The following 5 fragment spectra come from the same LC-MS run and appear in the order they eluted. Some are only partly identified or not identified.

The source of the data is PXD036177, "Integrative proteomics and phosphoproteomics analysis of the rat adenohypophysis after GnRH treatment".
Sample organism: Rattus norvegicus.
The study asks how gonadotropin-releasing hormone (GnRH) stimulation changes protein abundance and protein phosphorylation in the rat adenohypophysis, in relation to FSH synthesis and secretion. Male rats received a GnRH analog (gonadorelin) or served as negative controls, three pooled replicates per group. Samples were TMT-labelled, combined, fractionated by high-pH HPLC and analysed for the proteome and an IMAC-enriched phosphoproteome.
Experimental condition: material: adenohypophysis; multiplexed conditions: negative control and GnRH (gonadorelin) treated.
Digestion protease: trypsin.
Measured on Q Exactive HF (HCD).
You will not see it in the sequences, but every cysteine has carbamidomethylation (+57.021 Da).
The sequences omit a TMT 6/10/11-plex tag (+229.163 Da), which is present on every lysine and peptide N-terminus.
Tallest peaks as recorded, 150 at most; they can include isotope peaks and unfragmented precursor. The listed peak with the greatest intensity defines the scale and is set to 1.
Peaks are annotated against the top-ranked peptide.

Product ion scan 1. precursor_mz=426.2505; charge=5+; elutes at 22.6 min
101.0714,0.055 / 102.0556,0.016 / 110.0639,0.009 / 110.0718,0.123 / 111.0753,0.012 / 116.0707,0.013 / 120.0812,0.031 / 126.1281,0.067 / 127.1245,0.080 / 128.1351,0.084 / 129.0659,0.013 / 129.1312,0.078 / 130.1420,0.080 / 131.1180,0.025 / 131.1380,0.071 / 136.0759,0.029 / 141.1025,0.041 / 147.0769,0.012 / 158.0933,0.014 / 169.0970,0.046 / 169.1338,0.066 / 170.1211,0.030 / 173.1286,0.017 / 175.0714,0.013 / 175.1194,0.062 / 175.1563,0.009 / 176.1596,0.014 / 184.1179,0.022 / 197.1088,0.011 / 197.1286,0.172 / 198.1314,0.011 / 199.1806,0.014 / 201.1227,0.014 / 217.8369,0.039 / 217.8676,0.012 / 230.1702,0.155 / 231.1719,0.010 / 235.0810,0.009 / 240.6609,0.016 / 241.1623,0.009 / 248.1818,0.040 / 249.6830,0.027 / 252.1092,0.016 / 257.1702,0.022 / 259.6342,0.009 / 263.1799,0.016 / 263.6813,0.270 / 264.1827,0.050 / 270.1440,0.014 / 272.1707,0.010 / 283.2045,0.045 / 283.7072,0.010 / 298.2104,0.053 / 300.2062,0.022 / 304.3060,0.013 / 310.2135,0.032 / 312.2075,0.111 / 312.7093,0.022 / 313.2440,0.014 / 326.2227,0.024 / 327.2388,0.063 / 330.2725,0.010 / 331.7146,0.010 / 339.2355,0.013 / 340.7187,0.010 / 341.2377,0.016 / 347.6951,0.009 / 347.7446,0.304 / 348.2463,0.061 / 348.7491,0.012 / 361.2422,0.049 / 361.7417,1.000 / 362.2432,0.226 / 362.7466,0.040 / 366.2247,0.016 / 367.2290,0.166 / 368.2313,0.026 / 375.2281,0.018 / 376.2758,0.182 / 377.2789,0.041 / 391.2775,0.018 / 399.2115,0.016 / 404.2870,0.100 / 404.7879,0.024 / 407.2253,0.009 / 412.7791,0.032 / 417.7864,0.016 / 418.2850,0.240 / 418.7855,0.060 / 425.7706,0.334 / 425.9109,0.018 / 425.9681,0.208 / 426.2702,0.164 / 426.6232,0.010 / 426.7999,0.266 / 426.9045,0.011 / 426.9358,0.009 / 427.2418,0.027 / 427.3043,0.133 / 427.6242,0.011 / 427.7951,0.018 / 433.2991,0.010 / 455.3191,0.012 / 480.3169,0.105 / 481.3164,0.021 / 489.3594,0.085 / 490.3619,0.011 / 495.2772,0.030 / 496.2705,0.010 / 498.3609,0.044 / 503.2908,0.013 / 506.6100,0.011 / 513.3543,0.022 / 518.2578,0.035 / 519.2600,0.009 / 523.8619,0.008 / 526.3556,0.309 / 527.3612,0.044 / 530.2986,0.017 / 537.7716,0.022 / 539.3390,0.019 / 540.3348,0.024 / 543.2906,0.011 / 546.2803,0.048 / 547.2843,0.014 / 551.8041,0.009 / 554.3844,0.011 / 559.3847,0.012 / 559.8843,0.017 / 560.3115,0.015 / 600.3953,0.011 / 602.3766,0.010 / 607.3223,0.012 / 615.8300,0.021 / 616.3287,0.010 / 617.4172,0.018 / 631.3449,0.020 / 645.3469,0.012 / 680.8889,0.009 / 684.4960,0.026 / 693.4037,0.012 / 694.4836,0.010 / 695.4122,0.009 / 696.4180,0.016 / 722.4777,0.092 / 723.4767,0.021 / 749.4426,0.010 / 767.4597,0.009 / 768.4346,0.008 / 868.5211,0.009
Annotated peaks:
y1	376.2758
y2	489.3594
y3	617.4172
y5	868.5211
y6^2+	503.2908
y7^2+	560.3115
y9^2+	680.8889
b1	367.2290
b1^2+	184.1179
b2	480.3169
b2^2+	240.6609
b4^2+	340.7187
b5	767.4597
y3-NH3	600.3953
y7-NH3^2+	551.8041
y8-NH3^2+	615.8300
b4-H2O^2+	331.7146
b5-H2O^2+	375.2281
a1	339.2355
immonium Q	101.0714
immonium H	110.0718
tag ion	230.1702
tag reporter	126.1281
tag reporter	127.1245
tag reporter	128.1351
tag reporter	129.1312
tag reporter	130.1420
tag reporter	131.1380
immonium H iso1	111.0753
tag ion iso1	231.1719
b2^2+ iso1	241.1623
b1 iso1	368.2313
y1 iso1	377.2789
b2 iso1	481.3164
y2 iso1	490.3619
y8-NH3^2+ iso1	616.3287
Putative IDs:
  HLISSLQNHNHQLK 99%

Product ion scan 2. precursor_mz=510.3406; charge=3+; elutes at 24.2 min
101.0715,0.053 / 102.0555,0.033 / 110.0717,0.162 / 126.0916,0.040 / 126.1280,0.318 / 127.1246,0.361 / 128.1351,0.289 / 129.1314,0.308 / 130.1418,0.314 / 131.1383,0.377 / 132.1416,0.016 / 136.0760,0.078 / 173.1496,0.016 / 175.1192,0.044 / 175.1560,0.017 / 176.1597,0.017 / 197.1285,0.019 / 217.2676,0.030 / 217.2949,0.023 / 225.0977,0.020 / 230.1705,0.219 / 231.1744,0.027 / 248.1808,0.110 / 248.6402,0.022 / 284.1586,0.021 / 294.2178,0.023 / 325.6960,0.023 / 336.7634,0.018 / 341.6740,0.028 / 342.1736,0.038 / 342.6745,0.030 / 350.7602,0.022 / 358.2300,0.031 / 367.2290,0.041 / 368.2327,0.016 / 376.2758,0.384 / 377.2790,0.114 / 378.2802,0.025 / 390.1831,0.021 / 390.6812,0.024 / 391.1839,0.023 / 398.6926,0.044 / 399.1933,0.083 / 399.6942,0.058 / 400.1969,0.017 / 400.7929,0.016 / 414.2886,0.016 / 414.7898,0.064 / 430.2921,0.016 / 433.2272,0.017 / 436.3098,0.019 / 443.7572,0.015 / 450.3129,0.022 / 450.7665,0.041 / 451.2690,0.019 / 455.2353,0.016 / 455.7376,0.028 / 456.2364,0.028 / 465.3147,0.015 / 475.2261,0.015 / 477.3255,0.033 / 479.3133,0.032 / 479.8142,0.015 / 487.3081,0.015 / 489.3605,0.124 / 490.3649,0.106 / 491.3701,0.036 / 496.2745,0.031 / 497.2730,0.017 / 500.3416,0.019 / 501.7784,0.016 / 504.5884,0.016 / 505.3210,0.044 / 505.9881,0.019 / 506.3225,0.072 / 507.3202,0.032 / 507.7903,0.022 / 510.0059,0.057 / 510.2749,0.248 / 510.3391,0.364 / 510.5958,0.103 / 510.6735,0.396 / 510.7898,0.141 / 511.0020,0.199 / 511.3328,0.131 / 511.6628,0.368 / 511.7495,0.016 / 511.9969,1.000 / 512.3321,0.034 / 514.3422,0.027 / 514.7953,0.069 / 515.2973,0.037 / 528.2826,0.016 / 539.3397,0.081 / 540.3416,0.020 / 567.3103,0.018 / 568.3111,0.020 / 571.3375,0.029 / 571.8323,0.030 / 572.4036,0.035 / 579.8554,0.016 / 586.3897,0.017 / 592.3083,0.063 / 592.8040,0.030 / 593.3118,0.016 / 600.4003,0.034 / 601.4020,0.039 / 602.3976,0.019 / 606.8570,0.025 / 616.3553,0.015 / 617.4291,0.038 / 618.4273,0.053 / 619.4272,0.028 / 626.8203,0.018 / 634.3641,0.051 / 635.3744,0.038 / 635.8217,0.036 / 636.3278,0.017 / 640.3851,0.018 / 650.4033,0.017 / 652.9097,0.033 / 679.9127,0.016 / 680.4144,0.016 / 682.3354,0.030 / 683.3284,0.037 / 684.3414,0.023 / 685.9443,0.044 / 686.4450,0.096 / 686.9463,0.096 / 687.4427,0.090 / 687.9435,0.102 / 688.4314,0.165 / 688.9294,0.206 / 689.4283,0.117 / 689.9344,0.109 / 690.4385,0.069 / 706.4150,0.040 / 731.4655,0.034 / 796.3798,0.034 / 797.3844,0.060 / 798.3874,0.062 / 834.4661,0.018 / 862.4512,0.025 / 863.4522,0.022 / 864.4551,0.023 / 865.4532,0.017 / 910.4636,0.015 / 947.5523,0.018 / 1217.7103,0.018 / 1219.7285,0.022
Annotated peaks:
y1	376.2758
y3	572.4036
y6^2+	586.3897
b1	358.2300
b3^2+	414.7898
b4^2+	479.3133
parent^3+	510.3391
immonium Q	101.0715
immonium E	102.0555
tag ion	230.1705
tag reporter	126.1280
tag reporter	127.1246
tag reporter	128.1351
tag reporter	129.1314
tag reporter	130.1418
tag reporter	131.1383
tag reporter iso1	132.1416
tag ion iso1	231.1744
y1 iso1	377.2790
y1 iso2	378.2802
b4^2+ iso1	479.8142
parent^3+ iso1	510.6735
Putative IDs:
  QIKEPVK 80%

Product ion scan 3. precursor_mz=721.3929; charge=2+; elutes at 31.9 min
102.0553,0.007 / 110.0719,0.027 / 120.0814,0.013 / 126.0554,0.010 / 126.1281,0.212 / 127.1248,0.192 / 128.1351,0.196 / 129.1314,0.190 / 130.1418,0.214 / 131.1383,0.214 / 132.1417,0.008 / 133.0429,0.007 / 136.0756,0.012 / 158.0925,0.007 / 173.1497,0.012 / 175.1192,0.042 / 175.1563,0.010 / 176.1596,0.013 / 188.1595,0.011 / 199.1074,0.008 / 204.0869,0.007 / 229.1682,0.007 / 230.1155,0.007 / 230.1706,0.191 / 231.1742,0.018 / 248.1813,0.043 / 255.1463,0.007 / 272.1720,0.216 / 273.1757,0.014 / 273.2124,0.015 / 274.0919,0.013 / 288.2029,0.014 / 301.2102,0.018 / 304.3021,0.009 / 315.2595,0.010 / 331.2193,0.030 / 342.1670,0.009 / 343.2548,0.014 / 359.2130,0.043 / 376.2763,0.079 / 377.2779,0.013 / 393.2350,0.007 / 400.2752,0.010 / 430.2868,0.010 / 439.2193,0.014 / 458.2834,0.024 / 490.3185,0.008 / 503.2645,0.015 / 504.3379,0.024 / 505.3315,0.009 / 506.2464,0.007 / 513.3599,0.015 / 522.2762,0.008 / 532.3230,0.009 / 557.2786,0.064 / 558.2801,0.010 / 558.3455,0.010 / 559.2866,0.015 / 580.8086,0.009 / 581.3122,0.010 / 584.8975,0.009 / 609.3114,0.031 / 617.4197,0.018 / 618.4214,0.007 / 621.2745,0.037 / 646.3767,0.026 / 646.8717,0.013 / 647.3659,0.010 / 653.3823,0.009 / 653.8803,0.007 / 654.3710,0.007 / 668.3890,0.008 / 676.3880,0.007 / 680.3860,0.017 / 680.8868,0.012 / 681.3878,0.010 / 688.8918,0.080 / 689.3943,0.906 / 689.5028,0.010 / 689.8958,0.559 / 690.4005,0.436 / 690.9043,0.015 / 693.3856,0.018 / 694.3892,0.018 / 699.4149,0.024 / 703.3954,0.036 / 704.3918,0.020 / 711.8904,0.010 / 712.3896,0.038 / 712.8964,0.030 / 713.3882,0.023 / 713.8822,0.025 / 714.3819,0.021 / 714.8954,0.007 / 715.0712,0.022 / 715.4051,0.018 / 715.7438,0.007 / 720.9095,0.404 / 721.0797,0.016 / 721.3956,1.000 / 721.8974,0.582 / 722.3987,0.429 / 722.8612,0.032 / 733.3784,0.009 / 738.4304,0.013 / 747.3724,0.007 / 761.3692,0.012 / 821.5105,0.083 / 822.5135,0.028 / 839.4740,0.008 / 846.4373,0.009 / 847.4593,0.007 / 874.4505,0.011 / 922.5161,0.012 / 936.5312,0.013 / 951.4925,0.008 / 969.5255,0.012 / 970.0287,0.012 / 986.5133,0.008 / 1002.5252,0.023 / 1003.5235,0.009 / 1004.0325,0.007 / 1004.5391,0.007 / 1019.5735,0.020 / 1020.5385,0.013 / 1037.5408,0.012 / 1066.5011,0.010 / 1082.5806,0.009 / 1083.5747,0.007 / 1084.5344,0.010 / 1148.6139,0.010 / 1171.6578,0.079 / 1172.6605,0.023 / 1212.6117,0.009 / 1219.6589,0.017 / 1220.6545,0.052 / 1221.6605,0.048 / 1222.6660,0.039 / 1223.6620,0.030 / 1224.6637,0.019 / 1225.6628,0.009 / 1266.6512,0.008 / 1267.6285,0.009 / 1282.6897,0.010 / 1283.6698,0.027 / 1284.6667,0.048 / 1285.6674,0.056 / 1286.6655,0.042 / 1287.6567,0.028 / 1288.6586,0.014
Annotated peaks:
y1	376.2763
y2	504.3379
y3	617.4197
y5	821.5105
y6	936.5312
b1	359.2130
b2	506.2464
b3	621.2745
b7	1066.5011
y7-CH4SO	1019.5735
b3-CH4SO	557.2786
b5-CH4SO	761.3692
b6-CH4SO	874.4505
a1	331.2193
parent-CH4SO^2+	689.3943
parent-H2O^2+	712.3896
parent^2+	721.3956
immonium E	102.0553
immonium F	120.0814
tag ion	230.1706
tag reporter	126.1281
tag reporter	127.1248
tag reporter	128.1351
tag reporter	129.1314
tag reporter	130.1418
tag reporter	131.1383
tag reporter iso1	132.1417
tag ion iso1	231.1742
y1 iso1	377.2779
b3-CH4SO iso1	558.2801
y3 iso1	618.4214
parent-CH4SO^2+ iso1	689.8958
parent-CH4SO^2+ iso2	690.4005
parent-CH4SO^2+ iso3	690.9043
parent-H2O^2+ iso1	712.8964
parent^2+ iso1	721.8974
parent^2+ iso2	722.3987
y5 iso1	822.5135
Putative IDs:
  EM[Oxidation]DGFLQK 90%

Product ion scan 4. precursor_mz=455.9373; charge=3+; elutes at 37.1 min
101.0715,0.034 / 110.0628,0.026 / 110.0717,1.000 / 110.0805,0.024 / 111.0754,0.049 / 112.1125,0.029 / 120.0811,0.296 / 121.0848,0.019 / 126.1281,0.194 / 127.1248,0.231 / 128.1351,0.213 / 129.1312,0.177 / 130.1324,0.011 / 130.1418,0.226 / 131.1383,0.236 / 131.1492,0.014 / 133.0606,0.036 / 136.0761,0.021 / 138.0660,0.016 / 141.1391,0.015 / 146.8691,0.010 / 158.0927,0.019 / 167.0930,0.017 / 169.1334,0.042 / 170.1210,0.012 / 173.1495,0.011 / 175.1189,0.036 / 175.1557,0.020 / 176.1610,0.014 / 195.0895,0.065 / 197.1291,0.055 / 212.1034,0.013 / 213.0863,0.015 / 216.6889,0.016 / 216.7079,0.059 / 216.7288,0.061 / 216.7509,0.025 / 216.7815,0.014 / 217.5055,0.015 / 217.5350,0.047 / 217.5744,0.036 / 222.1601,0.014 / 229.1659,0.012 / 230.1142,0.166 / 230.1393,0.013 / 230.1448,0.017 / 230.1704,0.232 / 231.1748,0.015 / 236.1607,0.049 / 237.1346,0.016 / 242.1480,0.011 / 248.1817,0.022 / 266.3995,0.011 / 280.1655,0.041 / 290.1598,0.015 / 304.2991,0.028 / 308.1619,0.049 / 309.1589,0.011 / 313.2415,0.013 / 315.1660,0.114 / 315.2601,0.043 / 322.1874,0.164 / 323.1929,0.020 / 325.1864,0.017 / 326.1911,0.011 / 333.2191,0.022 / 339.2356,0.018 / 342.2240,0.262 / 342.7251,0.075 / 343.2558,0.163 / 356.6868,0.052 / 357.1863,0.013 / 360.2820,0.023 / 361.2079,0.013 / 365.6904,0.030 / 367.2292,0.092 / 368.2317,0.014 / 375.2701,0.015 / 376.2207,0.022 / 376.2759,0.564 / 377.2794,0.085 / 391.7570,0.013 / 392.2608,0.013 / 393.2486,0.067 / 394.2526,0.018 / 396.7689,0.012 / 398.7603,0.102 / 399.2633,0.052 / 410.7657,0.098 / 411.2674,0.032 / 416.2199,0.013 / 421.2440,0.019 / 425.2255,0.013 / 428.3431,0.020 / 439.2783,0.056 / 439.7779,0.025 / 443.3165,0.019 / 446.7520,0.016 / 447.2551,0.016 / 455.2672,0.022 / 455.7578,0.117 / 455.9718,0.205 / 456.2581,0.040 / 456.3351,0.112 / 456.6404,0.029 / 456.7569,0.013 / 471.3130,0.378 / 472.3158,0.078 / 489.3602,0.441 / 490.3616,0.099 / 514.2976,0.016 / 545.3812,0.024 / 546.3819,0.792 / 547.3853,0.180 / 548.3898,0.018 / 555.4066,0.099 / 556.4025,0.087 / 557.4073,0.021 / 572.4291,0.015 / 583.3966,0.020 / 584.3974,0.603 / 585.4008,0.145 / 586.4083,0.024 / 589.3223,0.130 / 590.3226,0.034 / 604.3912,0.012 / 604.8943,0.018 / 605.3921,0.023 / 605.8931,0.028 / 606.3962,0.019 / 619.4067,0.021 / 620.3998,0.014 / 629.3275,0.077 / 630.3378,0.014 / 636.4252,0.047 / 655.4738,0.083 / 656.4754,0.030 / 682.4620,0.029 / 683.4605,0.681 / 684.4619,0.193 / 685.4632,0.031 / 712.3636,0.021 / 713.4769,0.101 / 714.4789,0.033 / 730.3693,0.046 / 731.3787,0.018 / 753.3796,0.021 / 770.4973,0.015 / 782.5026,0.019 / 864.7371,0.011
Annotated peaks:
y1	376.2759
y2	489.3602
y3	636.4252
b1	367.2292
b2	514.2976
b3	629.3275
b3^2+	315.1660
b4	730.3693
b4^2+	365.6904
y3-NH3	619.4067
b4-H2O	712.3636
b4-H2O^2+	356.6868
a1	339.2356
immonium H	110.0717
immonium F	120.0811
tag ion	230.1704
tag reporter	126.1281
tag reporter	127.1248
tag reporter	128.1351
tag reporter	129.1312
tag reporter	130.1324
tag reporter	130.1418
tag reporter	131.1383
tag reporter	131.1492
immonium H iso1	111.0754
immonium F iso1	121.0848
tag ion iso1	231.1748
b4-H2O^2+ iso1	357.1863
b1 iso1	368.2317
y1 iso1	377.2794
y2 iso1	490.3616
b4 iso1	731.3787
Putative IDs:
  HFDTFLK 99%

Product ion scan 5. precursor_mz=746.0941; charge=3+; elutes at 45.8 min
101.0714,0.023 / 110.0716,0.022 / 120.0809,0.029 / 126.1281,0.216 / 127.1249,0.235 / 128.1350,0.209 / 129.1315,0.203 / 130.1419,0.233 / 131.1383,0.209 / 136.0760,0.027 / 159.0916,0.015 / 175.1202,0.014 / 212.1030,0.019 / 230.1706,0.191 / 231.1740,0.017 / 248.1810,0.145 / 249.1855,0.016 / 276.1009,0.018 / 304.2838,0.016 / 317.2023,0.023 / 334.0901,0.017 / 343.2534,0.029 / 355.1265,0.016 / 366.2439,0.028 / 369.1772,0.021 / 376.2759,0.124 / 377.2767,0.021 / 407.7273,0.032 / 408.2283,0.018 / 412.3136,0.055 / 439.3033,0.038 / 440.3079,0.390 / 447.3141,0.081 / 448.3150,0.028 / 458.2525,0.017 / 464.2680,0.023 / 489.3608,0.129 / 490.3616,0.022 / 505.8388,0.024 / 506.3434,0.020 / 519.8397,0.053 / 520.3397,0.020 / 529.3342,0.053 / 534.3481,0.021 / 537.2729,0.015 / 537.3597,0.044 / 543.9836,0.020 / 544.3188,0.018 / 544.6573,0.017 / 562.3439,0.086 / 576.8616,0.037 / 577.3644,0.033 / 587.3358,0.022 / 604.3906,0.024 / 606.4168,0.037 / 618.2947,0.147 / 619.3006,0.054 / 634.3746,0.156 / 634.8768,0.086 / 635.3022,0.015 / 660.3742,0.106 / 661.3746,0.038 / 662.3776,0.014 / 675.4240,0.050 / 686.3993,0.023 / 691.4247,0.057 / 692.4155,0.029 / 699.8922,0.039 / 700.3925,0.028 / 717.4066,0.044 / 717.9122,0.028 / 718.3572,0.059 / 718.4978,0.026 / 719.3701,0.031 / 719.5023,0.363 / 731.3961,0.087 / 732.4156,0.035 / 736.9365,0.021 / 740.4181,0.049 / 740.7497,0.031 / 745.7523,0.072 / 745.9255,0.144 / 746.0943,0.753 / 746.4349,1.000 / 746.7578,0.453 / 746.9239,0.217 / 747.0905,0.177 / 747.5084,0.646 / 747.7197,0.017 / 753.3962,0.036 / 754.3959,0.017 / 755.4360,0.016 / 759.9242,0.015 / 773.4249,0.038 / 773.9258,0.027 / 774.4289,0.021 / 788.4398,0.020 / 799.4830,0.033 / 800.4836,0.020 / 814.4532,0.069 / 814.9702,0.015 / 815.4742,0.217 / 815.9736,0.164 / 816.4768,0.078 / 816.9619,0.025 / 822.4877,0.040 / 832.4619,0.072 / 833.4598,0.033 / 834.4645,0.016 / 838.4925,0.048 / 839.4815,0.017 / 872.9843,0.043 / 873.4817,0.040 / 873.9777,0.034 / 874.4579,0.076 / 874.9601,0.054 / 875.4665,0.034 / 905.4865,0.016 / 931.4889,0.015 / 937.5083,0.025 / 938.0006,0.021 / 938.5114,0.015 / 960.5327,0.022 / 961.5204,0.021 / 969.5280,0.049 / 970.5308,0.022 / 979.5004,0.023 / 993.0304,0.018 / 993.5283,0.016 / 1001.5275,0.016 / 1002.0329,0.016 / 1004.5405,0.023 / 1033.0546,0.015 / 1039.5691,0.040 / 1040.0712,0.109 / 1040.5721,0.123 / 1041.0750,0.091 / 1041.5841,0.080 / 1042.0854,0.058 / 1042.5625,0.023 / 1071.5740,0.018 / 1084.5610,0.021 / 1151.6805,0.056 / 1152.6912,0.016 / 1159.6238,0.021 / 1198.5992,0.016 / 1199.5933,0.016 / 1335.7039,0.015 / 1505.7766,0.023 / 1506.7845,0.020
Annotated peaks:
y1	376.2759
y2	489.3608
y3	604.3906
y4	691.4247
y5	838.4925
y6	969.5280
y7	1084.5610
y8	1198.5992
y11	1505.7766
y11^2+	753.3962
y13^2+	960.5327
b1	317.2023
b3^2+	366.2439
b6^2+	519.8397
b7^2+	576.8616
b8^2+	634.3746
b9^2+	699.8922
b10^2+	773.4249
b12^2+	874.4579
parent-NH3^3+	740.4181
parent^3+	746.0943
immonium F	120.0809
tag ion	230.1706
tag reporter	126.1281
tag reporter	127.1249
tag reporter	128.1350
tag reporter	129.1315
tag reporter	130.1419
tag reporter	131.1383
tag ion iso1	231.1740
y1 iso1	377.2767
y2 iso1	490.3616
b6^2+ iso1	520.3397
b7^2+ iso1	577.3644
b8^2+ iso1	634.8768
b9^2+ iso1	700.3925
parent-NH3^3+ iso1	740.7497
parent^3+ iso1	746.4349
b10^2+ iso1	773.9258
b10^2+ iso2	774.4289
b12^2+ iso1	874.9601
b12^2+ iso2	875.4665
y6 iso1	970.5308
y8 iso1	1199.5933
y11 iso1	1506.7845
Putative IDs:
  SGKPPINDMFSDLK 99%